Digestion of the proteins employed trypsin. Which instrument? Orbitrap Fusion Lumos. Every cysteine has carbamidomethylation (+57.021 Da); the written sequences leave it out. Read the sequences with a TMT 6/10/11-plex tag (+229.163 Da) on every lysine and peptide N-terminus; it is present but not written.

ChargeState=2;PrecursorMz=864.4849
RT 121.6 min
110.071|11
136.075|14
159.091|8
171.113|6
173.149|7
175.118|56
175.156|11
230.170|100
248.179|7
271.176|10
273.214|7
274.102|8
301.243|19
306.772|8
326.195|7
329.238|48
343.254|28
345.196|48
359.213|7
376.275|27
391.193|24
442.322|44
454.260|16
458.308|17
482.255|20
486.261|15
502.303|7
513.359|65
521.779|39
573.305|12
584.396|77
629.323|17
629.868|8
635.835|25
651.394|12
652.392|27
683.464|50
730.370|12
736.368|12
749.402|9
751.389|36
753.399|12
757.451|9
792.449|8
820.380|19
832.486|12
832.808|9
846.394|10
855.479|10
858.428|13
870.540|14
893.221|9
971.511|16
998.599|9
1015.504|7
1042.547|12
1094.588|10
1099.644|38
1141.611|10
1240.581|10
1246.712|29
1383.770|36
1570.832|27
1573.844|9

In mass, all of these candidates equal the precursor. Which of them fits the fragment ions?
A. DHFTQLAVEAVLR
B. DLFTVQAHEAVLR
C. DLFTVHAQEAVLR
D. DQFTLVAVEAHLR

DHFTQLAVEAVLR (A). b and y ions with a match: 19 for A, 6 for B, 6 for C and 3 for D.

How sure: 99%
Fragment ions: 230.170 is cleaved tag | 175.118 is y1 | 345.196 is b1 | 521.779 is b7++ | 1099.644 is y10 | 1383.770 is y12 | 1246.712 is y11 | 635.835 is b9++ | 482.255 is b2 | 629.323 is b3 | 458.308 is y4 | 454.260 is a2 | 971.511 is b6 | 486.261 is b6++ | 870.540 is y8 | 858.428 is b5 | 730.370 is b4 | 1042.547 is b7 | 110.071 is imm(H) | 271.176 is y2-NH3 | 1141.611 is b8 | 855.479 is precursor-H2O++ | 757.451 is y7 | 998.599 is y9